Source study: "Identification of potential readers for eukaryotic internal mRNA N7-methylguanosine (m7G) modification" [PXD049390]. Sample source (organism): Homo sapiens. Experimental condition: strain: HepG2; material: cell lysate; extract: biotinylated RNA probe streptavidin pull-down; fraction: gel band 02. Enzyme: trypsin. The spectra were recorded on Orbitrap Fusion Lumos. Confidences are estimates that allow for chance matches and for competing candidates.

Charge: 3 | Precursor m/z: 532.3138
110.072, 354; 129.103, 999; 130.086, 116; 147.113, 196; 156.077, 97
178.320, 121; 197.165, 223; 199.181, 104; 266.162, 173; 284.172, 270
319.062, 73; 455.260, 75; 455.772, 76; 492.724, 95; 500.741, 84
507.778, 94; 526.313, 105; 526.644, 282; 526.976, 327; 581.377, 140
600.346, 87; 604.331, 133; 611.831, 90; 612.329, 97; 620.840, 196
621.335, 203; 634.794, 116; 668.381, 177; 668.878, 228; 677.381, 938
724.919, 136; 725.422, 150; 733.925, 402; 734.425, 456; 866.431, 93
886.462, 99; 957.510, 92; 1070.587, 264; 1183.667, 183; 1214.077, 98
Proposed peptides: {"KILTTEGRN[Deamidated]ALIHK": "very high, 98%"}
Calculated monoisotopic mass: 1593.9202 Da; Error: -0.4 ppm; Explained intensity: 73%; Bond coverage: 7 of 13; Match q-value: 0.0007; From protein: ATP-dependent RNA helicase A (DHX9, Q08211); Residues: 1011-1024; Observed mass: 1593.920 Da; Stretches of unproven order: T4-E6, G7-N9, A10-I12
Explained peaks:
| m/z | ion |
|---|---|
| 110.072 | immonium H |
| 129.103 | y1-H2O |
| 130.086 | y1-NH3 |
| 147.113 | y1 |
| 266.162 | y2-H2O |
| 284.172 | y2 |
| 455.260 | y8^2 |
| 507.778 | b9^2 |
| 526.313 | p-H2O^3 |
| 526.644 | p-NH3^3 |
| 526.976 | p-NH3^3 M+1 |
| 581.377 | y5 |
| 611.831 | y11-H2O^2 |
| 612.329 | y11-NH3^2 |
| 620.840 | y11^2 |
| 668.381 | y12-H2O^2 |
| 668.878 | y12-H2O^2 M+1 |
| 677.381 | y12^2 |
| 724.919 | b13^2 |
| 725.422 | b7-H2O |
| 733.925 | y13^2 |
| 734.425 | y13^2 M+1 |